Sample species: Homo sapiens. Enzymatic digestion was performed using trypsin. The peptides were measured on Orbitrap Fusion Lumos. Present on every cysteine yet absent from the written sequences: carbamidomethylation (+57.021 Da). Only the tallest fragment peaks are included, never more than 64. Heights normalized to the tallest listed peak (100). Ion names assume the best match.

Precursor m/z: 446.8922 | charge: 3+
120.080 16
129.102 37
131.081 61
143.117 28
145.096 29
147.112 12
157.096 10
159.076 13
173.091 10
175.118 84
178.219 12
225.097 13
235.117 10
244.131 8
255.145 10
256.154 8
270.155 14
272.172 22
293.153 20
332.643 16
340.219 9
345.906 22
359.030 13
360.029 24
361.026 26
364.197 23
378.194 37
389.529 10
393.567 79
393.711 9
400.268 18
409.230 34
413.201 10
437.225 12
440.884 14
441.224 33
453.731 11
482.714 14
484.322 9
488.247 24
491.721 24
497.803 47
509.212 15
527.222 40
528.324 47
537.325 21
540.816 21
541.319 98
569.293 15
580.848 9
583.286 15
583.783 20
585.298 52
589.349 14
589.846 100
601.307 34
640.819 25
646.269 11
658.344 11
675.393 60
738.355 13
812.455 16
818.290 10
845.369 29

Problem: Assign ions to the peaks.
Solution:
ion	m/z
y1 +R	175.118
y2 +P	272.172
y3 +K	400.268
y4 +Q	528.324
y5 +F	675.393
y6 +H	812.455
y10++	601.307
b2 +HS	225.097
b5 +SSQ	527.222
b6++ +H	332.643
y2-NH3	255.145
y4-NH3++	256.154
b5-H2O	509.212
b6-H2O	646.269
precursor-H2O+++	440.884
precursor-NH3+++	441.224
F immonium	120.080

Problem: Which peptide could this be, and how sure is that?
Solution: HSSSQHFQKPR (confidence 0.99)